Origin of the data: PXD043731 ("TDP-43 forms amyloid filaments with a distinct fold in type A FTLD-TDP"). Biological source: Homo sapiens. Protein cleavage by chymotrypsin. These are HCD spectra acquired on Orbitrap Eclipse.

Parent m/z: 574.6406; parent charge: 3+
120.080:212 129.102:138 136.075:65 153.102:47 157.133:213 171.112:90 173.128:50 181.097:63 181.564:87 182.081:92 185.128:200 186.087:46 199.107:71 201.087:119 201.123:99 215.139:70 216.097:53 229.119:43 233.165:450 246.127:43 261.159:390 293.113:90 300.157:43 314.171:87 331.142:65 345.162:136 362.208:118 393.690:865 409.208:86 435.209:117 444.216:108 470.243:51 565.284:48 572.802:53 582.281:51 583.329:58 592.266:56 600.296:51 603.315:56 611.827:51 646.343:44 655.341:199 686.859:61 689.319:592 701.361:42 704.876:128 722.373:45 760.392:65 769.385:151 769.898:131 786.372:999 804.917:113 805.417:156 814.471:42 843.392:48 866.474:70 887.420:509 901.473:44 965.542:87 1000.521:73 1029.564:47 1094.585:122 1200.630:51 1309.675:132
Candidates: {"IAEVSQEVTRSLKDF": 0.99}
Mods: none | Precursor error: +0.2 ppm | Matched intensity: 24% | Precursor neutral mass: 1720.900 Da | Specificity: one end was not made by the enzyme | Residues the ladder does not order: T9-S11, K13-F15
Fragment annotation: Imm-F = 120.080; a2 = 157.133; b2 = 185.128; internal AEV = 300.157; b3 = 314.171; y3 = 409.208; y10-NH3++ = 603.315; y10++ = 611.827; y11++ = 655.341; y12++ = 704.876; y13-H2O++ = 760.392; y14++ = 804.917; y14++ M+1 = 805.417; y7 = 866.474; y8 = 965.542; y9 = 1094.585; b11 = 1200.630; y11 = 1309.675